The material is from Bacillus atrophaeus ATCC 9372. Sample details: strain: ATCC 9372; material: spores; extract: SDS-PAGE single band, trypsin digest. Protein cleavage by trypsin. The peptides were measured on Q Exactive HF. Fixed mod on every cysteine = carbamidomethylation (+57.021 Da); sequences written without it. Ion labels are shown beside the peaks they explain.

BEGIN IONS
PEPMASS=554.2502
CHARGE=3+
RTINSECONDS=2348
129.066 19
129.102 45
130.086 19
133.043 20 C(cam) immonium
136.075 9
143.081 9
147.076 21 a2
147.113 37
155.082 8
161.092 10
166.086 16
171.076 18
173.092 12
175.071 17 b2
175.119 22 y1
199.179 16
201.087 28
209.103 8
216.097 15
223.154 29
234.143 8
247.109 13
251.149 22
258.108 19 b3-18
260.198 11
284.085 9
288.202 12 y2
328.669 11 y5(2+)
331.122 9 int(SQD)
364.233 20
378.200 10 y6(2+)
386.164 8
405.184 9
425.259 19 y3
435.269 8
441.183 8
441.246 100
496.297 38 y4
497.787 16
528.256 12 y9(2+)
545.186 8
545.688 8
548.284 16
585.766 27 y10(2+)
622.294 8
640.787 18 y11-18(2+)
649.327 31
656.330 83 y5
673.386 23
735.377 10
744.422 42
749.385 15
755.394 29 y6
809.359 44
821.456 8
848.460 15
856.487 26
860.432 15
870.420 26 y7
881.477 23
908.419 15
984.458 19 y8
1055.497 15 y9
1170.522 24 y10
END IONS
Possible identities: {"SSTSQDANDVCAHIR": "confident"}
Mods: only the fixed ones
Chemical formula: C64H105N23O27S
Error: +1.0 ppm
Bond coverage: 11 of 14
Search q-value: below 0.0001
Protein match: Triosephosphate isomerase (tpiA, A0ABM5M187)
Protein positions: 177-191
Protein's organism: Bacillus atrophaeus
Observed mass: 1659.729 Da